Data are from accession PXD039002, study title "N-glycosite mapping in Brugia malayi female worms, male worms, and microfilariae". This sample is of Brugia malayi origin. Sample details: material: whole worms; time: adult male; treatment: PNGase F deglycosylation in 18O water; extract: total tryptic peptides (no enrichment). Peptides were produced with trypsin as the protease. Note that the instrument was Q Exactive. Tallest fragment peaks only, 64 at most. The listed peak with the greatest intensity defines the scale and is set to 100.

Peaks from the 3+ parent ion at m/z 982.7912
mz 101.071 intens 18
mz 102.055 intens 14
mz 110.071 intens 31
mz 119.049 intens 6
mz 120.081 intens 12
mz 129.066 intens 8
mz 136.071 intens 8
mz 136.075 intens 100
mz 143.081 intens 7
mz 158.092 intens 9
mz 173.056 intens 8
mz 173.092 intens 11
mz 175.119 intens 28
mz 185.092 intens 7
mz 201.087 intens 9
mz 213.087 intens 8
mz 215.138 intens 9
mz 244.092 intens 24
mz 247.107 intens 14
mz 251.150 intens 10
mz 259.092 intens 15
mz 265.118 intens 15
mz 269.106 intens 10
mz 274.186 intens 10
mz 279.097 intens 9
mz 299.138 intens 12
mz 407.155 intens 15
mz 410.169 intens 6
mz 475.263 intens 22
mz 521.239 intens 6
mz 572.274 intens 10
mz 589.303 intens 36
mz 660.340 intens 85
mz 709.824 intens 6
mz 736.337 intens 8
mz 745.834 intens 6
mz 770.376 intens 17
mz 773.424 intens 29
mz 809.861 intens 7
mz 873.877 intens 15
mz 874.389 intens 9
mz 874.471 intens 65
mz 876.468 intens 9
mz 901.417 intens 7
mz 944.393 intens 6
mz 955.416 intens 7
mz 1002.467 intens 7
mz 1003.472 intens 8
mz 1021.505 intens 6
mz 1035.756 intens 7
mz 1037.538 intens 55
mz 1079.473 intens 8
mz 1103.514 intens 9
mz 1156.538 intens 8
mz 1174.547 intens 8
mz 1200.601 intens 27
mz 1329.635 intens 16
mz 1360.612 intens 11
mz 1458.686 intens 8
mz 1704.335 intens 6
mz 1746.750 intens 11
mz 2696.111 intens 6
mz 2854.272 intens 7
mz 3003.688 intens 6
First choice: YDQILHMTTAADGAEEYYTLANSNVR (near certain)
Formula: C127H192N34O45S | Theoretical neutral mass: 2945.3502 Da | Precursor error: +0.5 ppm | Bonds covered: 19 of 25 | From protein: BMA-UNC-132 (Bma-unc-132, A0A1I9GCW8) | Residues: 209-234 | Taxon: Brugia malayi | Neutral mass: 2945.352 Da | Order not fixed by the main ion series: Y1-D2, I4-H6, A11-D12, G13-A14, S23-N24
Interpreted peaks:
mz 101.071 intens 18 "imm Q"
mz 102.055 intens 14 "imm E"
mz 110.071 intens 31 "imm H"
mz 119.049 intens 6 "?"
mz 120.081 intens 12 "?"
mz 129.066 intens 8 "int GA"
mz 136.071 intens 8 "?"
mz 136.075 intens 100 "imm Y"
mz 143.081 intens 7 "int AA"
mz 158.092 intens 9 "y1-NH3"
mz 173.056 intens 8 "int DG"
mz 173.092 intens 11 "int TA"
mz 175.119 intens 28 "y1"
mz 185.092 intens 7 "?"
mz 201.087 intens 9 "int AE"
mz 213.087 intens 8 "?"
mz 215.138 intens 9 "int TL"
mz 244.092 intens 24 "int DQ"
mz 247.107 intens 14 "int YT-H2O"
mz 251.150 intens 10 "int LH"
mz 259.092 intens 15 "int EE"
mz 265.118 intens 15 "int YT"
mz 269.106 intens 10 "int HM"
mz 274.186 intens 10 "y2"
mz 279.097 intens 9 "b2"
mz 299.138 intens 12 "?"
mz 407.155 intens 15 "b3"
mz 410.169 intens 6 "?"
mz 475.263 intens 22 "y4"
mz 521.239 intens 6 "?"
mz 572.274 intens 10 "y5-NH3"
mz 589.303 intens 36 "y5"
mz 660.340 intens 85 "y6"
mz 709.824 intens 6 "?"
mz 736.337 intens 8 "b14-NH3^2+"
mz 745.834 intens 6 "?"
mz 770.376 intens 17 "b6"
mz 773.424 intens 29 "y7"
mz 809.861 intens 7 "?"
mz 873.877 intens 15 "b16^2+"
mz 874.389 intens 9 "?"
mz 874.471 intens 65 "y8"
mz 876.468 intens 9 "?"
mz 901.417 intens 7 "b7"
mz 944.393 intens 6 "?"
mz 955.416 intens 7 "b17^2+"
mz 1002.467 intens 7 "b8"
mz 1003.472 intens 8 "b8 13C"
mz 1021.505 intens 6 "?"
mz 1035.756 intens 7 "?"
mz 1037.538 intens 55 "y9"
mz 1079.473 intens 8 "?"
mz 1103.514 intens 9 "b9"
mz 1156.538 intens 8 "b10-H2O"
mz 1174.547 intens 8 "b10"
mz 1200.601 intens 27 "y10"
mz 1329.635 intens 16 "y11"
mz 1360.612 intens 11 "b12"
mz 1458.686 intens 8 "y12"
mz 1704.335 intens 6 "?"
mz 1746.750 intens 11 "b16"
mz 2696.111 intens 6 "?"
mz 2854.272 intens 7 "?"
mz 3003.688 intens 6 "?"